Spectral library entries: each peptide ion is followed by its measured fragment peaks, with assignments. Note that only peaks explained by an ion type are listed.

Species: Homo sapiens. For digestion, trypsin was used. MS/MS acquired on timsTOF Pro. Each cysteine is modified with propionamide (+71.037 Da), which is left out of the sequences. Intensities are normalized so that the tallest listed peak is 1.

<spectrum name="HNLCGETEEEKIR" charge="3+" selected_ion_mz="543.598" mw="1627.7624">
<masses>252.111 288.204 347.184 365.193 399.270 413.686 416.299 452.738 511.243 527.333 528.312 536.768 539.243 545.341 579.236 596.262 632.802 656.369 674.382 689.335 697.312 725.302 746.360 785.415 803.426 808.341 826.351 886.458 904.477 1033.507 1072.521 1090.531 1264.586</masses>
<heights>0.15 0.12 0.29 0.20 0.08 0.13 0.38 0.11 0.13 0.08 0.07 0.07 0.22 0.65 0.09 0.32 0.15 0.24 1.00 0.07 0.07 0.45 0.16 0.33 0.77 0.14 0.13 0.15 0.69 0.12 0.11 0.15 0.10</heights>
<assignment>"b2+" "y2+" "b3-H2O+" "b3+" "y3-NH3+" "b7++" "y3+" "y7++" "a4+" "y4-H2O+" "y4-NH3+" "y9-H2O++" "b4+" "y4+" "b5-NH3+" "b5+" "y10++" "y5-H2O+" "y5+" "y11++" "a6+" "b6+" "y12++" "y6-H2O+" "y6+" "b7-H2O+" "b7+" "y7-H2O+" "y7+" "y8+" "y9-H2O+" "y9+" "y10+"</assignment>
</spectrum>
Confidence: 0.99

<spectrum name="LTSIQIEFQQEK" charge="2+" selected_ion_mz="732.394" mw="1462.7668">
<masses>284.161 387.262 397.245 404.218 415.257 514.260 515.244 516.261 525.263 532.275 543.318 679.341 723.885 791.372 808.387 921.464 1032.500 1049.527 1249.638 1250.643</masses>
<heights>0.27 0.28 0.13 0.21 0.24 0.15 0.11 0.11 0.11 0.36 0.47 0.78 0.14 0.21 0.94 0.71 0.12 1.00 0.40 0.58</heights>
<assignment>"b3-H2O+" "a4+" "b4-H2O+" "y3+" "b4+" "y4-H2O+" "y4-NH3+" "y8-H2O++" "y8++" "y4+" "b5+" "y5+" "p-NH3++" "y6-NH3+" "y6+" "y7+" "y8-NH3+" "y8+" "y10+" "y10+ iso1"</assignment>
</spectrum>
Confidence: 0.99

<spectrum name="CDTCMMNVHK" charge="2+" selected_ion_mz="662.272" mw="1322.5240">
<masses>284.172 290.083 373.120 391.128 497.285 517.737 565.174 611.300 628.325 653.266 653.760 759.364 933.411 1034.458 1131.472 1149.479</masses>
<heights>0.29 0.15 0.26 0.42 0.55 0.22 0.13 0.15 0.85 0.18 0.46 1.00 0.79 0.92 0.13 0.30</heights>
<assignment>"y2+" "b2+" "b3-H2O+" "b3+" "y4+" "y8++" "b4+" "y5-NH3+" "y5+" "p-H2O++" "p-NH3++" "y6+" "y7+" "y8+" "y9-H2O+" "y9+"</assignment>
</spectrum>
Confidence: 0.99